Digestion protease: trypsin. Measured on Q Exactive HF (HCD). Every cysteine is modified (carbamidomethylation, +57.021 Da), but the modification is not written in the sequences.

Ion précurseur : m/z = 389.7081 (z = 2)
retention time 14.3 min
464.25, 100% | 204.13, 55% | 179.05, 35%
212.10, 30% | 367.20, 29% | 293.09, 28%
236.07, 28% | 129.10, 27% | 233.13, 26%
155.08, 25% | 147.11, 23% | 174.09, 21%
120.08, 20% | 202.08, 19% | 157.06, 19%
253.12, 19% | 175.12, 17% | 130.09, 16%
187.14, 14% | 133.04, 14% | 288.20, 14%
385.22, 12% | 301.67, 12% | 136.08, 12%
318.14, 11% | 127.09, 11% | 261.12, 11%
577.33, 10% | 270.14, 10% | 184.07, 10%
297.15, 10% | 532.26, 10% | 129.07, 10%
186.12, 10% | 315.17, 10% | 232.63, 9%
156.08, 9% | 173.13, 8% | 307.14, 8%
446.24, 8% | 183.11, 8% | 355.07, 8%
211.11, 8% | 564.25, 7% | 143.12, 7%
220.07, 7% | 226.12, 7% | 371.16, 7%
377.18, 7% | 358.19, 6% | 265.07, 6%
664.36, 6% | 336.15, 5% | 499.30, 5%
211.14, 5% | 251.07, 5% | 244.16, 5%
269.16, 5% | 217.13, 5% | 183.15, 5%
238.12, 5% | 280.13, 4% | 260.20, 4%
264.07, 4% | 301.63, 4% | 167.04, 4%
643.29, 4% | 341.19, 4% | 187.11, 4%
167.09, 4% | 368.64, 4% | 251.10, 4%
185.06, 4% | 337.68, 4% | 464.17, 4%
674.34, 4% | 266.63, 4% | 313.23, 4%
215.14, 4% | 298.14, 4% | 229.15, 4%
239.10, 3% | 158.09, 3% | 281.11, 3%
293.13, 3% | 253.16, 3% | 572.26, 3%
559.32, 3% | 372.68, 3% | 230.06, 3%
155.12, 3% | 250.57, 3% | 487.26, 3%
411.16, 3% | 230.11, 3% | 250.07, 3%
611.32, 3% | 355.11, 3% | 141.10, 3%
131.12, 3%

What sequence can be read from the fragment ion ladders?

Precursor m/z 389.7081, charge 2+, neutral mass 777.402 Da.

The y series is read from the C-terminus and starts from water plus a proton (19.018):
y1 147.11: +128.09 = K
y2 204.13: +57.02 = G
y3 367.20: +163.07 = Y
y4 464.25: +97.05 = P
y5 577.33: +113.08 = L/I
y6 664.36: +87.03 = S
From the last y ion to the whole peptide (MH+): 114.05 = N

b series from the N-terminal end, starting value H+ (1.007):
b2 202.08: +201.07 = tentatively N + S, order unknown
b3 315.17: +113.09 = L/I

matched_peptide = NSLPYGK; calculated_mass = 777.402 Da. These steps cannot tell L from I.

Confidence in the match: 99%
Annotated peaks: {"y1 +K": 147.11, "y2 +G": 204.13, "y3 +Y": 367.20, "y4 +P": 464.25, "y4 2+": 232.63, "y5 +L": 577.33, "y6 +S": 664.36, "b2 +NS": 202.08, "b3 +L": 315.17, "y1-H2O": 129.10, "y1-NH3": 130.09, "y2-H2O": 186.12, "y2-NH3": 187.11, "y4-H2O": 446.24, "b2-H2O": 184.07, "b2-NH3": 185.06, "b3-H2O": 297.15, "b3-NH3": 298.14, "a2": 174.09, "internal PYG": 318.14, "Y immonium": 136.08}